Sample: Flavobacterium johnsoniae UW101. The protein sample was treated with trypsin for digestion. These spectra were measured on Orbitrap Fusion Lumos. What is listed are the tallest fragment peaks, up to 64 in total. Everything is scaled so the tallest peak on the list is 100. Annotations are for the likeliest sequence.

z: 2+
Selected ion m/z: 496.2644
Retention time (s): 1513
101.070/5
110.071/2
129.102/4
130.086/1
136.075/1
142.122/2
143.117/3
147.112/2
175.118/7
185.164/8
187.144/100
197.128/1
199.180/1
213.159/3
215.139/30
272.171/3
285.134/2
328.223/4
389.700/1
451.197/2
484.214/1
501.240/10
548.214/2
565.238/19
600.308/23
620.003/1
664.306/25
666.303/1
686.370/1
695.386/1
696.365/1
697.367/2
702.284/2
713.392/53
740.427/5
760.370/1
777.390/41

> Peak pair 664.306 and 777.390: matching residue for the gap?
The step is 113.084; leucine or isoleucine (L/I) has residue mass 113.084 and matches it.

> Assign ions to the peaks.
y1 (175.118); internal-IV-CO (185.164); a2 (187.144); b2-H2O (197.128); internal-IV (213.159); b2 (215.139); b3 (328.223); y3 (451.197); y4-CH4SO (501.240); y4-NH3 (548.214); y4 (565.238); y5-CH4SO (600.308); y5 (664.306); y6-CH4SO (713.392); y6-NH3 (760.370); y6 (777.390)

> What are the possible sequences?
TIIVNM(+15.99)ER
Est. probability: 0.99

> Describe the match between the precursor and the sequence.
Against the calculated m/z of 496.2657, the error is -2.6 ppm.

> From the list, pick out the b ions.
b2 and b3.